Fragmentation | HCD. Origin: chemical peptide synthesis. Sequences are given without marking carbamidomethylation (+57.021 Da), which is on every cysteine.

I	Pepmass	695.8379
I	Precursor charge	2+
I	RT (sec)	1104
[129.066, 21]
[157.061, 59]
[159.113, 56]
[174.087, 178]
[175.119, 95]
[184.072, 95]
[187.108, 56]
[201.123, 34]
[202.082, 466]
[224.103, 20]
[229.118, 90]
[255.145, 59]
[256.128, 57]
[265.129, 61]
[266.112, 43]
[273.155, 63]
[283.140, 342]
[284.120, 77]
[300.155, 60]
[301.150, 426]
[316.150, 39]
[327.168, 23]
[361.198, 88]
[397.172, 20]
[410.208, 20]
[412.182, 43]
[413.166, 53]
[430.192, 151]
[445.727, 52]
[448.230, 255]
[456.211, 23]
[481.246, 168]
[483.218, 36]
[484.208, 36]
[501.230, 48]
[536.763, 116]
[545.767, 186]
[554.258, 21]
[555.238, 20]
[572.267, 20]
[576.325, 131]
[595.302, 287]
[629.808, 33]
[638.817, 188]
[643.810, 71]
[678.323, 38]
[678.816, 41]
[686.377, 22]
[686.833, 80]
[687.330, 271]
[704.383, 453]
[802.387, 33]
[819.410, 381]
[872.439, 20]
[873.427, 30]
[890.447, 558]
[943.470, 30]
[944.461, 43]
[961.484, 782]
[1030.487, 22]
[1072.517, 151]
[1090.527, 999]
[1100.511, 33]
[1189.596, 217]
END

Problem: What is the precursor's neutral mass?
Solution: With 1.00728 as the proton mass, (m/z − 1.00728) × 2 = 1389.661 Da.

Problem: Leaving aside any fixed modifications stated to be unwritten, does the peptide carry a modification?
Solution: No.

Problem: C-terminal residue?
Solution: R, that is, arginine.

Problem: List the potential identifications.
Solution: NSVEAADQKSWR - 99%

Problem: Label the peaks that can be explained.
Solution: 159.11 SV-28 internal, 174.09 a2, 175.12 y1, 184.07 b2-18, 187.11 SV internal, 201.12 VE-28 internal, 202.08 b2, 229.12 VE internal, 273.16 a3, 283.14 b3-18, 300.16 VEA internal, 301.15 b3, 316.15 SVE internal, 361.20 y2, 410.21 y6^2, 412.18 b4-18, 413.17 b4-17, 430.19 b4, 445.73 y7^2, 448.23 y3, 481.25 y8^2, 483.22 b5-18, 484.21 b5-17, 501.23 b5, 536.76 y9-18^2, 545.77 y9^2, 554.26 b6-18, 555.24 b6-17, 572.27 b6, 576.33 y4, 595.30 y10^2, 629.81 y11-18^2, 638.82 y11^2, 686.38 y5-18, 686.83 precursor-18^2, 687.33 precursor-17^2, 704.38 y5, 802.39 y6-17, 819.41 y6, 872.44 y7-18, 873.43 y7-17, 890.45 y7, 943.47 y8-18, 944.46 y8-17, 961.48 y8, 1030.49 b10, 1072.52 y9-18, 1090.53 y9, 1189.60 y10